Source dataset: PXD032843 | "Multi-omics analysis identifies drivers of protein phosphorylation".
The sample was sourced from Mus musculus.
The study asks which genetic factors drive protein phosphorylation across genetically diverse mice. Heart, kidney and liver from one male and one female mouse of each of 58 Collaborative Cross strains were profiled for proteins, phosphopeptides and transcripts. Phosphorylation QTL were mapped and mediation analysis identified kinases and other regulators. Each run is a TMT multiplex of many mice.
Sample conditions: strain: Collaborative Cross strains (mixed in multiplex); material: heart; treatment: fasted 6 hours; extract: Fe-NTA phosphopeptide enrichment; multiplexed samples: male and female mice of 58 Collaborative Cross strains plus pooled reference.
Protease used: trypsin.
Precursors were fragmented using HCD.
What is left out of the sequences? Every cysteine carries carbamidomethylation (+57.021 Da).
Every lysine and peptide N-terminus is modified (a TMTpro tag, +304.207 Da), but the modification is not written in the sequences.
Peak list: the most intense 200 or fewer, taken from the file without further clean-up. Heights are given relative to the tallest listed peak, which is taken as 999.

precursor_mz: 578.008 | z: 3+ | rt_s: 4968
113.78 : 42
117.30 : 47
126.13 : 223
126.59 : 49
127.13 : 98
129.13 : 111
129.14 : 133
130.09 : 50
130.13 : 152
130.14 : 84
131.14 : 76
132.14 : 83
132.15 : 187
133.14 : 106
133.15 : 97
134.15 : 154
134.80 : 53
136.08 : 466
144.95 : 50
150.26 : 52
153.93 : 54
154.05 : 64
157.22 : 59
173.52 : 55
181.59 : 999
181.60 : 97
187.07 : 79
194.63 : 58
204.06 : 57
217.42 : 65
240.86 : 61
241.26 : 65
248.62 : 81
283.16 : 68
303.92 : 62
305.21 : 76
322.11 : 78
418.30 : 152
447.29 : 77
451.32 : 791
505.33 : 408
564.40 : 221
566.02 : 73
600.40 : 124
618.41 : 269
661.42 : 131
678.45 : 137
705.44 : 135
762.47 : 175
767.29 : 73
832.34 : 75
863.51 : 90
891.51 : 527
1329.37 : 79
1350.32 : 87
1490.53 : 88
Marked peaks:
451.32,y1
564.40,y2
678.45,y3
418.30,b1
505.33,b2
618.41,b3
705.44,b4
762.47,b5
891.51,b6
661.42,y3-NH3
600.40,b3-H2O
863.51,a6
187.07,GE internal
136.08,immonium Y
305.21,cleaved tag
126.13,reporter ion
127.13,reporter ion
129.13,reporter ion
129.14,reporter ion
130.13,reporter ion
130.14,reporter ion
131.14,reporter ion
132.14,reporter ion
132.15,reporter ion
133.14,reporter ion
133.15,reporter ion
134.15,reporter ion
Candidate: LSISGEYNLK (confidence 99%)
Mods: only the fixed ones | Elemental formula: C66[13C]14H132N14[15N]4O23 | Calculated mass: 1731.0064 Da | Explained intensity: 65% | Bond coverage: 9 of 9 | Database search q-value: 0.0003 | Stretches of unproven order: none